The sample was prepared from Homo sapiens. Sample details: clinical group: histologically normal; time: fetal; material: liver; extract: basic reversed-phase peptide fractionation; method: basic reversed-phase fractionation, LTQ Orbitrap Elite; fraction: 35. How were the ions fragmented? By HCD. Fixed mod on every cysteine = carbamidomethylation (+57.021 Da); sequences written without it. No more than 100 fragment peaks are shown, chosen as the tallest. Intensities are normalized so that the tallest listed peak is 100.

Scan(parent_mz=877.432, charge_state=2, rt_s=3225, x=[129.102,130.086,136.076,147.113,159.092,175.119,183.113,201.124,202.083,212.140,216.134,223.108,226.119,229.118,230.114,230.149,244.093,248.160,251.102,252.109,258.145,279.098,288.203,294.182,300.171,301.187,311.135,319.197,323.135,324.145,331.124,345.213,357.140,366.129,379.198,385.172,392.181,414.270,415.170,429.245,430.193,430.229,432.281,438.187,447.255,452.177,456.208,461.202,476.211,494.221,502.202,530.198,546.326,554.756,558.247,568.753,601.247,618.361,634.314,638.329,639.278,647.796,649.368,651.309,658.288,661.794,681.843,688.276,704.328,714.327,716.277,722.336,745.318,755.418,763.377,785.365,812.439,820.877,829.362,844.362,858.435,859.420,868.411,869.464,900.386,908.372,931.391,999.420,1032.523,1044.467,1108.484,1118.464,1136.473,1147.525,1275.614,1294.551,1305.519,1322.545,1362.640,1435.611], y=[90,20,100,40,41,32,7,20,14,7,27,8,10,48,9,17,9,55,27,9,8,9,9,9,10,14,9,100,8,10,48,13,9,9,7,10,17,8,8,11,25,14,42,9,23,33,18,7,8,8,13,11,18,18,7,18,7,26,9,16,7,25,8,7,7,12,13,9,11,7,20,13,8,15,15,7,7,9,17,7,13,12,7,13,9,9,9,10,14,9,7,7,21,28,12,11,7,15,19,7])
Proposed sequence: LDYSKDYNHWLATK, 99%
Modifications: none; Calculated monoisotopic mass: 1752.8471 Da; From protein: Carbamoyl-phosphate synthase [ammonia], mitochondrial (CPS1, P31327); Precursor neutral mass: 1752.849 Da; Residues whose order the peaks leave open: L1-D2, K5-D6
Explained peaks: 136.076 = immonium Y; 319.197 = y3; 129.102 = y1-H2O; 248.160 = y2; 229.118 = b2; 432.281 = y4; 159.092 = immonium W; 147.113 = y1; 216.134 = internal-SK; 251.102 = internal-YS; 618.361 = y5; 130.086 = y1-NH3; 201.124 = a2; 568.753 = b9 2+; 392.181 = b3; 230.149 = y2-H2O; 638.329 = y10 2+; 763.377 = y12 2+; 755.418 = y6; 1032.523 = y8; 301.187 = y3-H2O; 722.336 = b6; 681.843 = y11 2+; 869.464 = y7; 661.794 = b10 2+; 704.328 = b6-H2O; 530.198 = internal-DYNH; 300.171 = internal-WL; 324.145 = internal-HW; 438.187 = internal-NHW; 279.098 = internal-DY; 252.109 = internal-NH; 366.129 = internal-DYS; 414.270 = y4-H2O; 494.221 = internal-DYSK; 223.108 = internal-YS-CO; 415.170 = internal-YNH; 461.202 = b4-H2O; 601.247 = internal-YNHW; 379.198 = internal-YSK